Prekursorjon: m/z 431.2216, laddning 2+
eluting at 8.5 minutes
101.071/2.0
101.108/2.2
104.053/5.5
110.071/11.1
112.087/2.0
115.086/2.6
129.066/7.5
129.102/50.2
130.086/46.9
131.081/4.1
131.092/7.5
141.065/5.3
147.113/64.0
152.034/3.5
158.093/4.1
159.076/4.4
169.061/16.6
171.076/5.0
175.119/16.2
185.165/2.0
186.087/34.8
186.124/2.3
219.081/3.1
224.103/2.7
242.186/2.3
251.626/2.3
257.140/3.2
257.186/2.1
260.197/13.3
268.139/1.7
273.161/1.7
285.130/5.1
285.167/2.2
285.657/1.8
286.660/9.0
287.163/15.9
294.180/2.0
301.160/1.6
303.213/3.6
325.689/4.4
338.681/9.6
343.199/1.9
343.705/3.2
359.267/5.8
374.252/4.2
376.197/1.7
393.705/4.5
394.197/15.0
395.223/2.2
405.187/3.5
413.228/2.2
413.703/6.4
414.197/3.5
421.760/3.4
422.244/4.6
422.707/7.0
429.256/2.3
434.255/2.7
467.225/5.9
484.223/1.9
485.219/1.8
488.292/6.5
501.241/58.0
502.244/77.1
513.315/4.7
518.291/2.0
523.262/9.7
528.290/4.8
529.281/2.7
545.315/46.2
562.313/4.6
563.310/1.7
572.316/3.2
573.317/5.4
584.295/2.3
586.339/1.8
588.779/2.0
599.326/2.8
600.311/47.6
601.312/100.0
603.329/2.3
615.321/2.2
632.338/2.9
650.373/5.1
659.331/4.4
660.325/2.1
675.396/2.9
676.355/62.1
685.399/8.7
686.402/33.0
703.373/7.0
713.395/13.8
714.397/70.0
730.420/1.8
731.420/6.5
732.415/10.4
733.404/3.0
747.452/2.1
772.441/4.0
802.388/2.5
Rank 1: GQMGNAKR (almost certain)
Modified residues: none; Chemical formula: C33H60N14O11S; Theoretical neutral mass: 860.4287 Da; Explained intensity: 23%; Bonds covered: 6 of 7; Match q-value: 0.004; Protein match: Large ribosomal subunit protein uL3 (rplC, B2UMU0); Specificity: one end was not made by the enzyme; Residues whose order the peaks leave open: G1-Q2
Peak annotations: immonium Q (101.071) | immonium K (101.108) | immonium M (104.053) | immonium R-NH3 (112.087) | a2 (158.093) | b2-NH3 (169.061) | y1 (175.119) | b2 (186.087) | y5^2+ (273.161) | y2 (303.213) | y6^2+ (338.681) | y3 (374.252) | y7-NH3^2+ (394.197) | parent-NH3^2+ (422.707) | y4 (488.292) | y5-NH3 (528.290) | y5 (545.315) | y6-NH3 (659.331) | y6 (676.355)

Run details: The sample was sourced from Akkermansia muciniphila ATCC BAA-835. Sample details: strain: MucT (ATCC BAA-835); material: cells; medium: basal medium; treatment: vehicle control; time: 21 h. The proteins were cleaved with trypsin. MS instrument: Orbitrap Exploris 480 | fragmentation: HCD.